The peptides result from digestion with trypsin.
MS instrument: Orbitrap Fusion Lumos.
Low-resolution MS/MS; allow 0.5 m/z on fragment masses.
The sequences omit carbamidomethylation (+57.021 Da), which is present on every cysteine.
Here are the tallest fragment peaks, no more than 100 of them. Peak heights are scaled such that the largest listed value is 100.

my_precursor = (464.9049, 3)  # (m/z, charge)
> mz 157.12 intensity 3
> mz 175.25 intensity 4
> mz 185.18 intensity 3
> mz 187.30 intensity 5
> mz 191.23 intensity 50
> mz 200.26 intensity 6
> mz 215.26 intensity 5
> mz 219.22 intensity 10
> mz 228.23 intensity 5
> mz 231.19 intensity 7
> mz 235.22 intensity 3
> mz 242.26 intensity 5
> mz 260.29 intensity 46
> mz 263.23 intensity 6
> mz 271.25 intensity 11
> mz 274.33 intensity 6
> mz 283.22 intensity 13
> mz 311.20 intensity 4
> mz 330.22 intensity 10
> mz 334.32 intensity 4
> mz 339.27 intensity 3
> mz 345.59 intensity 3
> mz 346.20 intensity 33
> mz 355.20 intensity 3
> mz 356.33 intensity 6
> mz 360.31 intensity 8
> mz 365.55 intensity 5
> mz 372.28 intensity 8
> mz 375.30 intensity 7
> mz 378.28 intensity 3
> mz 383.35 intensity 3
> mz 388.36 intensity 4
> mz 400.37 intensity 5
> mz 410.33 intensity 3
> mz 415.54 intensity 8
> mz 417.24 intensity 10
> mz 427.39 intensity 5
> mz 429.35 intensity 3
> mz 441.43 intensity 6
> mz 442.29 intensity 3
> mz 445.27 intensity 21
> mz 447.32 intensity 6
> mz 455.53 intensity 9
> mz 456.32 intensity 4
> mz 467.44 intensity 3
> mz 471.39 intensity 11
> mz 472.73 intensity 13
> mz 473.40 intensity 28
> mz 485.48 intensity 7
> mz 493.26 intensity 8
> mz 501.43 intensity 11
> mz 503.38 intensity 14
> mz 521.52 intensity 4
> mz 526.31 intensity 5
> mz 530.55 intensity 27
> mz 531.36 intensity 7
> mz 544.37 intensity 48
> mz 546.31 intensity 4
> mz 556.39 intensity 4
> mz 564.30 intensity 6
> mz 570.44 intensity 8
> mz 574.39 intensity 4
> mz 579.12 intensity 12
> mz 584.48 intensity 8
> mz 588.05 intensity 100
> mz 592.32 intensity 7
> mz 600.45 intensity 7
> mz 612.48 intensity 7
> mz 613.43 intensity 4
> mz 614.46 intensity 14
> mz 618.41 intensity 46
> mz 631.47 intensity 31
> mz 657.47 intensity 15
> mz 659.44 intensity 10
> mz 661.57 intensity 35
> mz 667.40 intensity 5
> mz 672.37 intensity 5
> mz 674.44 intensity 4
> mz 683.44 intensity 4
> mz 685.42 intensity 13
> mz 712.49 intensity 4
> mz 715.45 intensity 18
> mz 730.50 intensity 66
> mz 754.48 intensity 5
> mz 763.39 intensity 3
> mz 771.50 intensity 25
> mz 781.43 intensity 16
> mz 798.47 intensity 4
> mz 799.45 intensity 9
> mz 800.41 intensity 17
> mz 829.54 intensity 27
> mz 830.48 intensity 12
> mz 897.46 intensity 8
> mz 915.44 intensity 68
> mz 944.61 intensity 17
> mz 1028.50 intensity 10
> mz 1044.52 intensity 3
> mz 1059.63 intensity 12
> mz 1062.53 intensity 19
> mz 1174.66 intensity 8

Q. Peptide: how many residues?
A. 12 residues.

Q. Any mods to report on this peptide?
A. No, nothing to report.

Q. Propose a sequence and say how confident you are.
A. AFDDDVVQKDIK
Confidence: 99%

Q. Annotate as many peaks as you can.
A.
  260.29 y_2 +IK
  375.30 y_3 +D
  503.38 y_4 +K
  631.47 y_5 +Q
  730.50 y_6 +V
  829.54 y_7 +V
  944.61 y_8 +D
  472.73 y_8++
  1059.63 y_9 +D
  530.55 y_9++
  1174.66 y_10 +D
  588.05 y_10++
  661.57 y_11++ +F
  219.22 b_2 +AF
  334.32 b_3 +D
  564.30 b_5 +DD
  242.26 y_2-H2O
  614.46 y_5-NH3
  712.49 y_6-H2O
  546.31 b_5-H2O
  191.23 a_2
  830.48 y_7 iso1

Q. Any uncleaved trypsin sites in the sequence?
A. After K9; 1 in total.